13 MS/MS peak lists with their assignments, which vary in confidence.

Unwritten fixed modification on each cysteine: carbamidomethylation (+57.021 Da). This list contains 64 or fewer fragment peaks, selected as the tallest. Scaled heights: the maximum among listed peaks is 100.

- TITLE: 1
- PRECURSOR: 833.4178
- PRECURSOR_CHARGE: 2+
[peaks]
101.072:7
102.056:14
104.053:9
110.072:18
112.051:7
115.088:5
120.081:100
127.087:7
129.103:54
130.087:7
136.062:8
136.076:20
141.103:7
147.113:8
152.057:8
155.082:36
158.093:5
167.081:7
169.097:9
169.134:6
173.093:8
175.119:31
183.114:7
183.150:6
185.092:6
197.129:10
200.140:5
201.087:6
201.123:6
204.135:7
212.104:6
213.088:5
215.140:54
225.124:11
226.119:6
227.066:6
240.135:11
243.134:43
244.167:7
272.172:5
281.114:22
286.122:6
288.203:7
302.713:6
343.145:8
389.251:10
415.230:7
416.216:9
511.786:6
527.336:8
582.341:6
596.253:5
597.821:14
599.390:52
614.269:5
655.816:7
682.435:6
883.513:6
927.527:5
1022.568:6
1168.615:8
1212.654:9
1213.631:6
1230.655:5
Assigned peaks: a2 = 215.140, y5 = 599.390, b2 = 243.134, y1 = 175.119, a1 = 102.056, b2-H2O = 225.124, y3 = 389.251, imm M = 104.053, int. PGMG = 343.145, y12 2+ = 655.816, y2 = 288.203, int. PGM = 286.122, y9-H3PO4 = 927.527, y1-NH3 = 158.093
Ranked matches:
1. ELIPGMGSTT[+79.9663]PITIR | 60%
2. ELIPGMGS[+79.9663]TTPITIR | 30%
3. ELIPGMGST[+79.9663]TPITIR | 5%
The peaks do not settle the modification site.

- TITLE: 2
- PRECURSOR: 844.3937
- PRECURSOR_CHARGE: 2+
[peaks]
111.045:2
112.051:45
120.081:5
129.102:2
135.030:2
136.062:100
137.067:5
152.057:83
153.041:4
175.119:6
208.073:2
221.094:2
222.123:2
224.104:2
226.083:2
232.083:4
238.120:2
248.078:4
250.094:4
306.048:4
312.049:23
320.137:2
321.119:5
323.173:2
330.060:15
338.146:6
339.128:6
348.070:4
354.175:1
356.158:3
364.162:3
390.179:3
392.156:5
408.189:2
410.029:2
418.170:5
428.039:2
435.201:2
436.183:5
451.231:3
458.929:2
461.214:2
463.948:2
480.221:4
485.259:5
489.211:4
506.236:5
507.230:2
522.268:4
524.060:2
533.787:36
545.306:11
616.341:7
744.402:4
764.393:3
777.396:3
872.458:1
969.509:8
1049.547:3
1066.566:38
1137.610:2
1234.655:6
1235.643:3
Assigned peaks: y10 = 1066.566, y10 2+ = 533.787, y5 = 545.306, y9 = 969.509, y6 = 616.341, y12 = 1234.655, y1 = 175.119, y9 2+ = 485.259, int. PPQQA = 522.268, y7 = 744.402, y10-NH3 = 1049.547, int. PPQQ = 451.231, b4-H3PO4 = 356.158, y11 = 1137.610, int. PPQ = 323.173, y8 = 872.458, int. PQQ = 354.175
Ranked matches:
1. QGTS[+79.9663]PAPPQQAPTTAR | 70%
2. QGT[+79.9663]SPAPPQQAPTTAR | 30%
The peaks do not settle the modification site.

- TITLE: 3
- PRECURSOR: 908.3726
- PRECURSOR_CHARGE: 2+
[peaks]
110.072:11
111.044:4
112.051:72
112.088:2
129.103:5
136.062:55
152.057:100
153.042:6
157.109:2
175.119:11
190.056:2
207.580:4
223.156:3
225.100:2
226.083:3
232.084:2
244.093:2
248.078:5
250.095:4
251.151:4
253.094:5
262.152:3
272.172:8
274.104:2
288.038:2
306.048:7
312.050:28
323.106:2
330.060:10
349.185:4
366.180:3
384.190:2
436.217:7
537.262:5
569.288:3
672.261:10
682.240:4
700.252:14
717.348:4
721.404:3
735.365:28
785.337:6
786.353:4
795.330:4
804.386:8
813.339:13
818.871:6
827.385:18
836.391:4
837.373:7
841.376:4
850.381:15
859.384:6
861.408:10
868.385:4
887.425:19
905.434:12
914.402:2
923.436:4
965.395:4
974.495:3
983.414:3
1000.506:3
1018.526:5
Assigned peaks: y7 = 735.365, b7 = 700.252, b8 = 813.339, y9-H3PO4 = 905.434, y1 = 175.119, imm H = 110.072, a7 = 672.261, y8-H3PO4 = 804.386, y4 = 436.217, precursor-H3PO4 2+ = 859.384, y10-H3PO4 = 1018.526, y5 = 537.262, y3 = 349.185, b8-H2O = 795.330, b7-H2O = 682.240, y7-H2O = 717.348, int. DHL = 366.180, b10-H3PO4 = 983.414, y2 = 262.152, imm R-NH3 = 112.088, int. SGE = 274.104, b3-H2O = 244.093, y1-H2O = 157.109
Ranked matches:
1. SSSGEDHLTS[+79.9663]PTTSSSR | 98%

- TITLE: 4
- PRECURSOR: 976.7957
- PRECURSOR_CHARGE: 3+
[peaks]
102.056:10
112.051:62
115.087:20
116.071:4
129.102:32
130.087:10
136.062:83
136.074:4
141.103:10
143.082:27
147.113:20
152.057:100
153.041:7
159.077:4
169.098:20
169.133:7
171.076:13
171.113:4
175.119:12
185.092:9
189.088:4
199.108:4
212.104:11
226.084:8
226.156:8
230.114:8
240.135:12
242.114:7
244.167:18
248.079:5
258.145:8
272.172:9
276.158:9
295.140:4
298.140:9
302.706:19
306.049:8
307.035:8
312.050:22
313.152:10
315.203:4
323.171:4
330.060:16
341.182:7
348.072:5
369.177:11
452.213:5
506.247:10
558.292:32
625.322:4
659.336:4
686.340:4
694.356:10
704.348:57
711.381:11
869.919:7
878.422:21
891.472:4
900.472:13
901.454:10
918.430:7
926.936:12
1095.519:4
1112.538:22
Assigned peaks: y1-H2O = 129.102, y5 = 558.292, y11 = 1112.538, y1 = 147.113, b6-H3PO4 = 711.381, imm E = 102.056, y1-NH3 = 130.087, y9 = 901.454, y2 = 276.158, y2-H2O = 258.145, b5-NH3 = 625.322, y6 = 659.336, y11-NH3 = 1095.519
Ranked matches:
1. KRDELS[+79.9663]PTPAATPAEATPNGNATPANEK | 30%
2. KRDELSPTPAAT[+79.9663]PAEATPNGNATPANEK | 25%
3. KRDELSPTPAATPAEAT[+79.9663]PNGNATPANEK | 20%
4. KRDELSPT[+79.9663]PAATPAEATPNGNATPANEK | 10%
The peaks do not settle the modification site.

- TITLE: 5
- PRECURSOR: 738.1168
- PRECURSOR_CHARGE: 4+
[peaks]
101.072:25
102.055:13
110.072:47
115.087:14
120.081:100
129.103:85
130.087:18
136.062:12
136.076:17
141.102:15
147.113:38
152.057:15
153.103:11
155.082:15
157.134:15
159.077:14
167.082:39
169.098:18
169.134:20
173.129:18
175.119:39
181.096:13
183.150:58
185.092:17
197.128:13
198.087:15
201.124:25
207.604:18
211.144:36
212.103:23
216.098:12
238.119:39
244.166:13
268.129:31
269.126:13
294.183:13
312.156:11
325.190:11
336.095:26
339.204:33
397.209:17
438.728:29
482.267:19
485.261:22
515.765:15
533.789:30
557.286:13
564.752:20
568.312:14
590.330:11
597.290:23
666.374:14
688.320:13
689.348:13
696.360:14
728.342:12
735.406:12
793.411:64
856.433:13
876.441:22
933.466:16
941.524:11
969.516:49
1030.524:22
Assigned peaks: imm F = 120.081, y1-H2O = 129.103, y7 = 793.411, int. LP-CO = 183.150, b9 = 969.516, imm H = 110.072, int. PS-H2O = 167.082, y1 = 147.113, int. LP = 211.144, int. PIQ = 339.204, b10 2+ = 533.789, y8-H3PO4 2+ = 438.728, int. PGT[+79.9663] = 336.095, imm Q = 101.072, y5 = 597.290, b9 2+ = 485.261, y10-H3PO4 = 1030.524, y8-H3PO4 = 876.441, y10 2+ = 564.752, int. PV-CO = 169.134, y4 = 482.267, int. AP = 169.098, y1-NH3 = 130.087, y7 2+ = 397.209, int. PS = 185.092, y9-H3PO4 = 933.466, int. QS-H2O = 198.087, y10-H3PO4 2+ = 515.765, int. PG = 155.082, b3-H2O 2+ = 141.102, y6 = 696.360, int. SA = 159.077, int. PIQSAA = 568.312, imm E = 102.055, int. PV = 197.128, y2 = 294.183, b8 = 856.433, int. QS = 216.098, a9 = 941.524, int. PVD = 312.156, b11 2+ = 590.330
Ranked matches:
1. KLGHSEFGLPIQSAAPSTPGT[+79.9663]PVDSTFK | 90%

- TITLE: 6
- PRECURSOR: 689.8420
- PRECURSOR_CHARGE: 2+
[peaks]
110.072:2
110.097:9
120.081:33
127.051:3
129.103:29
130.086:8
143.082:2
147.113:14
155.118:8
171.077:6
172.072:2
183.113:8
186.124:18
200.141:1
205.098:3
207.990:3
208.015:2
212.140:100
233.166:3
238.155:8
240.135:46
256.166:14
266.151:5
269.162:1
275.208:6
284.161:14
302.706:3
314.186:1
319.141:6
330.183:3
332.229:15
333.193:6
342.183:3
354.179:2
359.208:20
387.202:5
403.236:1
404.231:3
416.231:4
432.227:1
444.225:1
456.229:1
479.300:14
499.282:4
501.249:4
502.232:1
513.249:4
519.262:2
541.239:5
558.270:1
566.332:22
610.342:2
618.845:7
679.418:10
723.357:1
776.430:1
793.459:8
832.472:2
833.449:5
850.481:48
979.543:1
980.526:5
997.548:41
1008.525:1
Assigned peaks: y8 = 850.481, y9 = 997.548, imm F = 120.081, y1-H2O = 129.103, y5 = 566.332, int. GK = 186.124, y3 = 332.229, y1 = 147.113, b3-H3PO4 = 284.161, y4 = 479.300, y6 = 679.418, y7 = 793.459, y1-NH3 = 130.086, b2-H3PO4 = 171.077, y2 = 275.208, int. FGK = 333.193, int. FGN = 319.141, y8-NH3 = 833.449, y9-NH3 = 980.526, y9 2+ = 499.282, int. FG = 205.098, int. GN = 172.072, y8-H2O = 832.472, int. LFGN = 432.227, y7-NH3 = 776.430, y9-H2O = 979.543
Ranked matches:
1. TS[+79.9663]LFGNLSFGKK | 65%
2. T[+79.9663]SLFGNLSFGKK | 35%
The peaks do not settle the modification site.

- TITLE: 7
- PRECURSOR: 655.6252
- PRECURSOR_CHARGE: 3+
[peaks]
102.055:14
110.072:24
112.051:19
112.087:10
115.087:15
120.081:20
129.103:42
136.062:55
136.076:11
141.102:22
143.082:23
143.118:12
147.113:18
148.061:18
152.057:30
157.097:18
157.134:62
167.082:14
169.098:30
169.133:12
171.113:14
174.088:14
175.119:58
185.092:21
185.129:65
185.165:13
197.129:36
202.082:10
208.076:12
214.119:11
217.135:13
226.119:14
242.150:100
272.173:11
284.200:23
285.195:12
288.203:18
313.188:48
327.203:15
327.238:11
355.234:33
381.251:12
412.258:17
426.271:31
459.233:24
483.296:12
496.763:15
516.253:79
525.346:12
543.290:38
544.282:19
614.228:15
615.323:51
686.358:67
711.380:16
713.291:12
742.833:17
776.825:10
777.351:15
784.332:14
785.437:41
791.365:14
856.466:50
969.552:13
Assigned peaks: y1-H2O = 129.103, y5 = 543.290, imm F = 120.081, y1 = 147.113, y7 = 711.380, y10 2+ = 496.763, a2 = 174.088, b2 = 202.082
Ranked matches:
1. NSPFSMAS[+79.9663]APPSPAPQNGK | 55%
2. NSPFS[+79.9663]MASAPPSPAPQNGK | 15%
3. NS[+79.9663]PFSMASAPPSPAPQNGK | 10%
4. NSPFSMASAPPS[+79.9663]PAPQNGK | 5%
The peaks do not settle the modification site.

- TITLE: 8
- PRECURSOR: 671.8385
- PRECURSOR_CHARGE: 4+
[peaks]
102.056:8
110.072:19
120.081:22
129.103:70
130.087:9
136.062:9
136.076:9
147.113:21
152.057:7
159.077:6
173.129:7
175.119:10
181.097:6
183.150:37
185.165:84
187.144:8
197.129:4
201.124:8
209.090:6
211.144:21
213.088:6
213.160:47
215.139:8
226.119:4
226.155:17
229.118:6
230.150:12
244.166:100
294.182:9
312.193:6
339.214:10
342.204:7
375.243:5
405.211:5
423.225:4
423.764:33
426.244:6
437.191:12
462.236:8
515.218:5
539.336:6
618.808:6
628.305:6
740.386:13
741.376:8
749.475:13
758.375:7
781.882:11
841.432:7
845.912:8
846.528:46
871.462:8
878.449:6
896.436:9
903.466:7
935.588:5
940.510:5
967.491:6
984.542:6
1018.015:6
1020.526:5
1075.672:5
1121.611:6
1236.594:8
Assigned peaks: y2 = 244.166, a2 = 185.165, y1-H2O = 129.103, b2 = 213.160, y1 = 147.113, imm H = 110.072, y2-H2O = 226.155, y13 2+ = 740.386, int. PLT-H2O = 294.182, y1-NH3 = 130.087, y7 = 871.462, imm E = 102.056, y23 2+ = 1236.594, y17-H3PO4 2+ = 903.466, b3 = 342.204, y6 = 758.375, y8 = 984.542, y9 = 1121.611, y19-H3PO4 2+ = 967.491, int. PLT = 312.193, y20-H3PO4 2+ = 1018.015, int. NERD = 515.218
Ranked matches:
1. IVEPLTGAGS[+79.9663]TVSEAAHLINERDPK | 60%
2. IVEPLTGAGST[+79.9663]VSEAAHLINERDPK | 35%
The peaks do not settle the modification site.

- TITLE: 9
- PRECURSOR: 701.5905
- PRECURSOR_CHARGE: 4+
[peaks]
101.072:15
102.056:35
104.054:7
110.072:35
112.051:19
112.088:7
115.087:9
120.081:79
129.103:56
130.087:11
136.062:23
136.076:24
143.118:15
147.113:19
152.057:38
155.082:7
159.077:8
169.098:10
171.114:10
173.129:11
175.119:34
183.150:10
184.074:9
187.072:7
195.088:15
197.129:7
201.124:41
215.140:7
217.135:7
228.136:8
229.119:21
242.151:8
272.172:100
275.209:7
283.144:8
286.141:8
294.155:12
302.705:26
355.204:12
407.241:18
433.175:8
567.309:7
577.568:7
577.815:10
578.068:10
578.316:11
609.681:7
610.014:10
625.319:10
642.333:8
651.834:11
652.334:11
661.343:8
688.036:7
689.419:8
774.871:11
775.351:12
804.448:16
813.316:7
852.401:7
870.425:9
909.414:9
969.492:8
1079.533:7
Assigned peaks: y2 = 272.172, imm E = 102.056, imm H = 110.072, y1 = 175.119, b8 = 775.351, y13-H3PO4 2+ = 625.319, b9-H2O = 870.425, y9-H3PO4 = 909.414, b10-H2O = 969.492, b2 = 159.077, int. GIA = 242.151, int. GLG = 228.136, int. VEG = 286.141, imm R-NH3 = 112.088, y11-H3PO4 = 1079.533, y8-H3PO4 = 852.401, y7 = 813.316
Ranked matches:
1. TGTLTGEDLVVEGIAGLGLGHSGTDT[+79.9663]PR | 85%

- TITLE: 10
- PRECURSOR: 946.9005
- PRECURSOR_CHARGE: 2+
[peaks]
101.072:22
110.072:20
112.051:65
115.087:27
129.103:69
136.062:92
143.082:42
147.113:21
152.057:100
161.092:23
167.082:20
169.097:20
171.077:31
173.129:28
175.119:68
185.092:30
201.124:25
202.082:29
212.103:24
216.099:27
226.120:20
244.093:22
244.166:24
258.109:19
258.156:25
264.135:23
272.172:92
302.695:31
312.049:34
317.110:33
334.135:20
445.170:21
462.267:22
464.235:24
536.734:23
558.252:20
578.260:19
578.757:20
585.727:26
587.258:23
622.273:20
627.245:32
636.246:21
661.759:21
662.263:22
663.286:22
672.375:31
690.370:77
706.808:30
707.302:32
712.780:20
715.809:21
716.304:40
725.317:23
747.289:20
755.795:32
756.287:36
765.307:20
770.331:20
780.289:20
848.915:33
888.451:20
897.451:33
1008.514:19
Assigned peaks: y2 = 272.172, y6 = 690.370, y1 = 175.119, y12-NH3 2+ = 716.304, b3 = 317.110, b2 = 202.082, imm Q = 101.072, b4 = 445.170, y12-H2O 2+ = 715.809, b5 = 558.252, imm H = 110.072
Ranked matches:
1. SNDQLLS[+79.9663]PTS[+79.9663]PPHSPR | 70%
2. SNDQLLS[+79.9663]PT[+79.9663]SPPHSPR | 5%
3. SNDQLLSPT[+79.9663]S[+79.9663]PPHSPR | 5%
The peaks do not settle the modification site.

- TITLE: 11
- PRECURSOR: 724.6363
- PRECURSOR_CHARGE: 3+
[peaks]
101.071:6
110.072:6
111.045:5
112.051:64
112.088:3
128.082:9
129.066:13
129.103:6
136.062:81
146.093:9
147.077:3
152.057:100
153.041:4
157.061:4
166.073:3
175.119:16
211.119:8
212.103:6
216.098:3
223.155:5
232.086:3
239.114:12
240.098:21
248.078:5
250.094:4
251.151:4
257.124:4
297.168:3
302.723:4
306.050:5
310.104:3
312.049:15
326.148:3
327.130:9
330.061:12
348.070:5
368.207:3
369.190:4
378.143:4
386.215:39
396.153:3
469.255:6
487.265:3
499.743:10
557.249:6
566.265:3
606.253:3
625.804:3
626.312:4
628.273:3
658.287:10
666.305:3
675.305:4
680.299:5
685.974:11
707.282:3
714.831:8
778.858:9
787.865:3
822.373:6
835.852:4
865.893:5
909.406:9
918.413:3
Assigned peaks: y3 = 386.215, b2-NH3 = 240.098, y1 = 175.119, b2-H2O = 239.114, y12-H3PO4 2+ = 658.287, y9-H3PO4 2+ = 499.743, b3-NH3 = 327.130, y18-H3PO4 2+ = 909.406, y15-H3PO4 2+ = 778.858, y13-H3PO4 2+ = 714.831, y16-H3PO4 2+ = 822.373, y10-H3PO4 2+ = 557.249, y4-H3PO4 = 469.255, a1 = 101.071, y17-H3PO4 2+ = 865.893, b2 = 257.124, y3-NH3 = 369.190, b7-H2O = 628.273, y12 2+ = 707.282, int. SGA = 216.098, imm R-NH3 = 112.088, y10 2+ = 606.253, y3-H2O = 368.207, b3-H2O = 326.148
Ranked matches:
1. QQSSSGAISDDNSGRDT[+79.9663]PNR | 60%
2. QQSSSGAISDDNS[+79.9663]GRDTPNR | 30%
The peaks do not settle the modification site.

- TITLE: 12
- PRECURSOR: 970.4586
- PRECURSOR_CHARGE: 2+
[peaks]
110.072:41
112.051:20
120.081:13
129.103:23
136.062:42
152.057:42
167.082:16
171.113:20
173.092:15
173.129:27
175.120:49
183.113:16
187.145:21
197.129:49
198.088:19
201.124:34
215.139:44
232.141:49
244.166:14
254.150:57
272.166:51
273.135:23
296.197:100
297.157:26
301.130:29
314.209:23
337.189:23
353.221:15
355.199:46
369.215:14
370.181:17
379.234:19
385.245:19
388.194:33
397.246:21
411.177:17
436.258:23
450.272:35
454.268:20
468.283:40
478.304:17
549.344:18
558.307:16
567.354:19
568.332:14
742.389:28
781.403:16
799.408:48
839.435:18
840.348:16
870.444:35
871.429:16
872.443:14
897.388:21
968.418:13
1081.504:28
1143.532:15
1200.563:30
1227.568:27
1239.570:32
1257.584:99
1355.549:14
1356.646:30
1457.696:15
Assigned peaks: b3-H2O = 296.197, y15-H3PO4 = 1257.584, b2-H2O = 197.129, y1 = 175.120, y2 = 232.141, y9-H3PO4 = 799.408, int. PSGL = 355.199, b2 = 215.139, b5-H2O = 468.283, y10-H3PO4 = 870.444, int. TV = 201.124, y4-H3PO4 = 388.194, y14-H3PO4 = 1200.563, y16-H3PO4 = 1356.646, y8-H3PO4 = 742.389, int. TV-CO = 173.129, b3 = 314.209, y9 = 897.388, a2 = 187.145, int. VA = 171.113, b6-H2O = 567.354, b4 = 385.245, int. TV-H2O = 183.113, y6-H3PO4 = 558.307, y8 = 840.348, y13-H3PO4 = 1143.532, int. AT = 173.092, y17-H3PO4 = 1457.696, y15 = 1355.549, y10 = 968.418
Ranked matches:
1. LTVATVGGGSEAGPSGLSS[+79.9663]GR | 80%
2. LTVATVGGGSEAGPSGLS[+79.9663]SGR | 20%
The peaks do not settle the modification site.

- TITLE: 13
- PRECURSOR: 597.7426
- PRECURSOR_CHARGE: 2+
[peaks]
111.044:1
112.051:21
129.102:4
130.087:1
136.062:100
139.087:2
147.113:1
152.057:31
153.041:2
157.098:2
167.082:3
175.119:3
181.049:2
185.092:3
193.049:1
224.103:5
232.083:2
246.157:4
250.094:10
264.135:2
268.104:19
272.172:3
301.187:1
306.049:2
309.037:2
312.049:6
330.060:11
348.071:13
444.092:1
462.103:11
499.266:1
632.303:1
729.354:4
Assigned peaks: y2 = 246.157, y7 = 729.354, y1 = 175.119, y5-H2O 2+ = 264.135, y6 = 632.303
Ranked matches:
1. SNS[+79.9663]PPSSPDAR | 75%
2. S[+79.9663]NSPPSSPDAR | 15%
The peaks do not settle the modification site.

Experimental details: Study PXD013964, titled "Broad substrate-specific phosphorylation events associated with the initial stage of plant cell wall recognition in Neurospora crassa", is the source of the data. The specimen is from Neurospora crassa. Proteolysis was carried out with trypsin. Mass spectrometer used: Q Exactive.